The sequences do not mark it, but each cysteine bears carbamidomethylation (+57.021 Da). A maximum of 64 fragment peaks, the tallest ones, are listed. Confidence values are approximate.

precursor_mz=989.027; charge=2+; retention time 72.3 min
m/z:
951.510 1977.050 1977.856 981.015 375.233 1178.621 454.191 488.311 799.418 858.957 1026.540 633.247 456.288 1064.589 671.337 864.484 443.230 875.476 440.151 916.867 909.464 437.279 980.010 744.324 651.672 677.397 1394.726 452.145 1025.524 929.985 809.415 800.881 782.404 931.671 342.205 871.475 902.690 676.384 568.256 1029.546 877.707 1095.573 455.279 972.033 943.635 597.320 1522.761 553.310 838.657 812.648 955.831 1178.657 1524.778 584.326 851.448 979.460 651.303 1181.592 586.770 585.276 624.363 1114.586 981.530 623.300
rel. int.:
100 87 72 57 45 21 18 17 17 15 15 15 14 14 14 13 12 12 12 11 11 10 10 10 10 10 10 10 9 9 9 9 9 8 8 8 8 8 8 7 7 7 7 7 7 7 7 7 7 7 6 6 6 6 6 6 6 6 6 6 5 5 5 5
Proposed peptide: EVLLENTNLSSTTSLSLR (confidence 0.99)
Molecular formula: C83H145N23O32 | Calculated monoisotopic mass: 1976.0426 Da | Explained intensity: 45% | Protein match: SKI2 subunit of superkiller complex (SKIC2, A0ABI0P467) | Residues: 118-135 | Organism: Bos taurus | Measured neutral mass: 1976.039 Da
Assignments: 342.205 (b_3), 375.233 (y_3), 437.279 (b_4-H2O), 455.279 (b_4), 488.311 (y_4), 584.326 (b_5), 676.384 (y_6), 782.404 (b_7-NH3), 799.418 (b_7), 809.415 (y_15-H2O++), 864.484 (y_8), 951.510 (y_9), 980.010 (precursor-H2O++), 1026.540 (b_9), 1064.589 (y_10), 1095.573 (b_10-H2O), 1178.621 (y_11), 1522.761 (y_14), 1977.050 (precursor)

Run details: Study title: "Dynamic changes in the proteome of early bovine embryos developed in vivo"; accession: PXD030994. This sample is of Bos taurus origin. Embryo pools lysed, reduced, alkylated and Trypsin/LysC digested with PreOmics iST kit; one embryo-equivalent (~300 ng) on Aurora C18 nanoLC column, 120 min gradient, timsTOF Pro DDA-PASEF; spectral counting quantification. enzyme=trypsin. Instrument = timsTOF Pro.